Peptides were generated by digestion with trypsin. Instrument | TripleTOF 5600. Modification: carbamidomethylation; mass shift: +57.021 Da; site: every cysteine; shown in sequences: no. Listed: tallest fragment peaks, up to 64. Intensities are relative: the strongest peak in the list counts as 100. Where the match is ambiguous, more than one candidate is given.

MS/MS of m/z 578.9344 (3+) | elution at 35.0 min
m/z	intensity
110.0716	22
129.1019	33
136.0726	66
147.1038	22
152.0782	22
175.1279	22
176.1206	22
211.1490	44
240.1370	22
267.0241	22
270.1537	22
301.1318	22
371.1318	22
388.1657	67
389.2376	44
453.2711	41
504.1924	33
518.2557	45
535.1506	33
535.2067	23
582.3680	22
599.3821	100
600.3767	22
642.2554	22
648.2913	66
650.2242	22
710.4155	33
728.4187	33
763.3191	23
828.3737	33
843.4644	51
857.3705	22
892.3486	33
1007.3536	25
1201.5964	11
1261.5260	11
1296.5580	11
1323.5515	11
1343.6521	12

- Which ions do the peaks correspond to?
  Imm-H = 110.0716, y1-18 = 129.1019, int PL = 211.1490, int YH = 301.1318, b3 = 388.1657, y3 = 389.2376, int EPLL = 453.2711, b8^2 = 504.1924, b4 = 535.2067, y5-17 = 582.3680, y5 = 599.3821, y5 iso1 = 600.3767, b5 = 648.2913, y6-18 = 710.4155, y6 = 728.4187, b6 = 763.3191, y7 = 843.4644, b7 = 892.3486, b8 = 1007.3536

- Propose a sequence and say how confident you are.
  1) SYHM(ox)IDEDEPLLEK (confidence 99%)

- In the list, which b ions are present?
  b3, b4, b5, b6, b7 and b8.

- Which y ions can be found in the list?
  y3, y5, y6 and y7.

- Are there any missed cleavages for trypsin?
  Count: 0.